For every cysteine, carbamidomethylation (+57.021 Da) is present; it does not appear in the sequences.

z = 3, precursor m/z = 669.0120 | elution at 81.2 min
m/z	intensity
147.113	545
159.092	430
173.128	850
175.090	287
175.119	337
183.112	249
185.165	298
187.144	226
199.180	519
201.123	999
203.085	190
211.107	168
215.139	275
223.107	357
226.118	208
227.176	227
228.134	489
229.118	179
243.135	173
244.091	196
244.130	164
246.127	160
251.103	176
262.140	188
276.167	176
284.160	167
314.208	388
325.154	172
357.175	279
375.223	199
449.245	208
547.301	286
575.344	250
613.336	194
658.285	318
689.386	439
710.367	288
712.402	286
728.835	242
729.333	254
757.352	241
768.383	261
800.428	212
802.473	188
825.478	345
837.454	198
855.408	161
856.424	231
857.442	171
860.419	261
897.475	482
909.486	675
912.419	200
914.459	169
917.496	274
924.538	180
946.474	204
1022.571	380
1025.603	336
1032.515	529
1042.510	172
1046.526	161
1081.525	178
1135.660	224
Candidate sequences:
1. INEIKM(+15.99)DIDDLNSLLDK	almost certain
Formula: C85H145N21O32S; Mass error: +2.8 ppm; Bonds covered: 13 of 16; Organism: Nasonia vitripennis; Order taken from the database: K5-D7, S13-L14
Peak annotations: 147.11 (y1+) | 1032.52 (y9+) | 228.13 (b2+) | 689.39 (y6+) | 314.21 (int SLL) | 357.18 (b3+) | 917.50 (y8+) | 860.42 (b7+) | 768.38 (y13++) | 575.34 (y5+) | 946.47 (y16++) | 375.22 (y3+) | 262.14 (y2+) | 802.47 (y7+) | 211.11 (b2-NH3+) | 244.13 (y2-H2O+)

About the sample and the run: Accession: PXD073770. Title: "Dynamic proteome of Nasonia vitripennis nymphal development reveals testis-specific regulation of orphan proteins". The sample is from Nasonia vitripennis. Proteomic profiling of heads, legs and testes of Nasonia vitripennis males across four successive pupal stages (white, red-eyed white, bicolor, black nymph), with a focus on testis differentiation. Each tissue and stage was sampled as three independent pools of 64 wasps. Protease for the digest: trypsin. The data come from Q Exactive HF.